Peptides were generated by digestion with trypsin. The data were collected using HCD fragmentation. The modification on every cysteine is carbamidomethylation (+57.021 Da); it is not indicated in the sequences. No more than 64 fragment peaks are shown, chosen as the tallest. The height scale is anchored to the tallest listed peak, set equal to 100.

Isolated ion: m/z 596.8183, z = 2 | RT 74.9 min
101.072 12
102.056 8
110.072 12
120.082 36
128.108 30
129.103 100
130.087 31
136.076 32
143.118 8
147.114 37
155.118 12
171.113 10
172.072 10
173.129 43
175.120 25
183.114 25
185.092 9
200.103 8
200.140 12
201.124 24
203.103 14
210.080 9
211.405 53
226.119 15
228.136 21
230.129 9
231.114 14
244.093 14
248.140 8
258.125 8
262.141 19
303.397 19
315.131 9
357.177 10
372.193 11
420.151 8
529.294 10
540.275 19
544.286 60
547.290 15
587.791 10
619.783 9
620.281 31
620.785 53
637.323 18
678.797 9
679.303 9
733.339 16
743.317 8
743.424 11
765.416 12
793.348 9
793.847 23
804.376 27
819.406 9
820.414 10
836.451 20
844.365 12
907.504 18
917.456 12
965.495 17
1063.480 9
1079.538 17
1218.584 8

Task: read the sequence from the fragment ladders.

Precursor m/z = 596.8183, charge = 2+, neutral mass = 1191.622 Da.

y series, C-terminal residue first, counted from water plus a proton (19.018):
y1 147.114: +128.096 = K
y2 262.141: +115.027 = D
y 637.323: +375.182 = residues left unassigned
y 765.416: +128.093 = K
y 836.451: +71.035 = A
y 965.495: +129.044 = E
y 1079.538: +114.043 = N
Difference between MH+ and the last y ion: 113.09 = L/I

b series, reading in from the N-terminus, initial value a proton (1.007):
b2 228.136: +227.129 = possibly A + R, or L/I + N, or Q + V
b3 357.177: +129.041 = E

These singly charged ions give only part of the sequence: LNEAK[375.182 Da]DK. Any L could be I.

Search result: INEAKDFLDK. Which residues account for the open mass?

Gap 375.182 -> DFL (375.179)
The peptide's calculated mass is 1191.614 Da.

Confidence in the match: secure
Fragment assignments: 129.103 -> y1-H2O, 147.114 -> y1, 120.082 -> imm(F), 130.087 -> y1-NH3, 228.136 -> b2, 836.451 -> y7, 262.141 -> y2, 540.275 -> y9(2+), 637.323 -> y5, 965.495 -> y8, 1079.538 -> y9, 765.416 -> y6, 200.140 -> a2, 357.177 -> b3, 315.131 -> int(NEA), 102.056 -> imm(E)